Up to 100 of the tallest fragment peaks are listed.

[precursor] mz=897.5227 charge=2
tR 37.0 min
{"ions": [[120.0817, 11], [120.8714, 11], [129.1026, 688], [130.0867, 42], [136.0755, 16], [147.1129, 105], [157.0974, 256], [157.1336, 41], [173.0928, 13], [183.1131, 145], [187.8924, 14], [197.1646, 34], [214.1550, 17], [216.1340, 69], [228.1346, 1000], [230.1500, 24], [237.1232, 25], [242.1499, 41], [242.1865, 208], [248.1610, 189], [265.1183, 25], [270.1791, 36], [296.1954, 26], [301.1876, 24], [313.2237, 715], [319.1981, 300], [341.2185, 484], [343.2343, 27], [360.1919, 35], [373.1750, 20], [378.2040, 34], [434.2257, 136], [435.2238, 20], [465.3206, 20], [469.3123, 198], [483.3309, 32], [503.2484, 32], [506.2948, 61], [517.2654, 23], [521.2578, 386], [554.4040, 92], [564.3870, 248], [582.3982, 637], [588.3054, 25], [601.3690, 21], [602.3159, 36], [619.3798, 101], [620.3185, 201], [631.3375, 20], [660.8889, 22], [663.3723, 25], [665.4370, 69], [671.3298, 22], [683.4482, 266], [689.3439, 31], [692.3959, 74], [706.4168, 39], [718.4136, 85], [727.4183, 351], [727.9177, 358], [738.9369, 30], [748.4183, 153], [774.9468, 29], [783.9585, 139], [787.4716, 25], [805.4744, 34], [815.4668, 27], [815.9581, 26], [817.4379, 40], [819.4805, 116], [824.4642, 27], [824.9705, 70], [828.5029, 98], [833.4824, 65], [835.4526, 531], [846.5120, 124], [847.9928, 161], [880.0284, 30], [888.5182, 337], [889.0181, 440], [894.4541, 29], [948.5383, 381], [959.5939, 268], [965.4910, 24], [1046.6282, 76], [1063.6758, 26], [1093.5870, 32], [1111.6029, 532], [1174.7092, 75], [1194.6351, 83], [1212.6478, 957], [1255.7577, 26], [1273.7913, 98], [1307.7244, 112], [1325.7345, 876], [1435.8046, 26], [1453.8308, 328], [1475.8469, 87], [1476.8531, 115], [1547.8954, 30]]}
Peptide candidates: {"VGAIKLTYISKVSDATK": 0.99}
Elemental formula: C81H140N20O25 | Intensity explained: 90% | Protein match: Pleckstrin homology domain-containing family A member 1 (PLEKHA1, Q9HB21) | Position in protein: 56-72 | Order not shown by the fragments: K11-V12
Peak annotations:
147.1129	y1
248.1610	y2
319.1981	y3
434.2257	y4
521.2578	y5
748.4183	y7
835.4526	y8
948.5383	y9
1111.6029	y10
1212.6478	y11
1325.7345	y12
663.3723	y12^2
1453.8308	y13
727.4183	y13^2
783.9585	y14^2
819.4805	y15^2
847.9928	y16^2
157.0974	b2
228.1346	b3
341.2185	b4
469.3123	b5
582.3982	b6
683.4482	b7
846.5120	b8
959.5939	b9
1046.6282	b10
1273.7913	b12
1475.8469	b14
824.4642	b16^2
130.0867	y1-NH3
230.1500	y2-H2O
301.1876	y3-H2O
503.2484	y5-H2O
602.3159	y6-H2O
817.4379	y8-H2O
1093.5870	y10-H2O
1194.6351	y11-H2O
1307.7244	y12-H2O
718.4136	y13-H2O^2
564.3870	b6-H2O
665.4370	b7-H2O
828.5029	b8-H2O
815.4668	b16-H2O^2
815.9581	b16-NH3^2
129.1026	a2
313.2237	a4
554.4040	a6
888.5182	p-H2O^2
889.0181	p-NH3^2
173.0928	internal-AT
216.1340	internal-SK
237.1232	internal-TY-CO
242.1499	internal-GAI
242.1865	internal-IK
265.1183	internal-TY
343.2343	internal-KLT
360.1919	internal-LTY-H2O
373.1750	internal-VSDA
378.2040	internal-LTY
506.2948	internal-KLTY
136.0755	immonium Y
727.9177	y13^2 isotope
1476.8531	b14 isotope

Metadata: Sample: Homo sapiens. Proteolysis was carried out with trypsin. For these spectra the fragmentation method was HCD.